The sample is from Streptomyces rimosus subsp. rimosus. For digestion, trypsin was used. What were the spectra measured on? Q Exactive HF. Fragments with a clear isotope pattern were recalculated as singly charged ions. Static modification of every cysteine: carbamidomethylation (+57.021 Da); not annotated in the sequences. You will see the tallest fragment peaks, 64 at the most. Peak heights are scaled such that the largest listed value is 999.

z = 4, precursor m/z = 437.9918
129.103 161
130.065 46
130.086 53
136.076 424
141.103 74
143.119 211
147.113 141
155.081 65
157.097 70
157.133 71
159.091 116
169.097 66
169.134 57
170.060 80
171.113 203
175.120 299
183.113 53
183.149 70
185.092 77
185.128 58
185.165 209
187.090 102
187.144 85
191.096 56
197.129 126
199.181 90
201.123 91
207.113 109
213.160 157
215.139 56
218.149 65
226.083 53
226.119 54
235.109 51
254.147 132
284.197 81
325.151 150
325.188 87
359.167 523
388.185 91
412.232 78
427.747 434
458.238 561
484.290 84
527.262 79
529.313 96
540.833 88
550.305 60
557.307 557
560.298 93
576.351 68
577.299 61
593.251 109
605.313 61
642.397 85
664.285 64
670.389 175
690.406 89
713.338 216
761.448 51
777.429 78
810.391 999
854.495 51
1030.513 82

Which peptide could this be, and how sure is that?
RSDVVIVAVPWDGHAK
Certainty: confident, 99%

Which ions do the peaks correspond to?
147.113: y1+
218.149: y2+
412.232: y4+
527.262: y5+
713.338: y6+
810.391: y7+
359.167: b3+
458.238: b4+
557.307: b5+
670.389: b6+
129.103: y1-H2O+
130.086: y1-NH3+
201.123: y2-NH3+
529.313: a5+
642.397: a6+
143.119: internal VA-CO
169.134: internal VP-CO
171.113: internal VA
185.165: internal VI-CO
197.129: internal VP
213.160: internal VI
284.197: internal IVA
593.251: internal PWDGH
664.285: internal PWDGHA
159.091: Imm-W

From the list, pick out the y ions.
y1, y2, y4, y5, y6 and y7.

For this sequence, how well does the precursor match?
Using the theoretical m/z of 437.9915, one obtains an error of +0.7 ppm.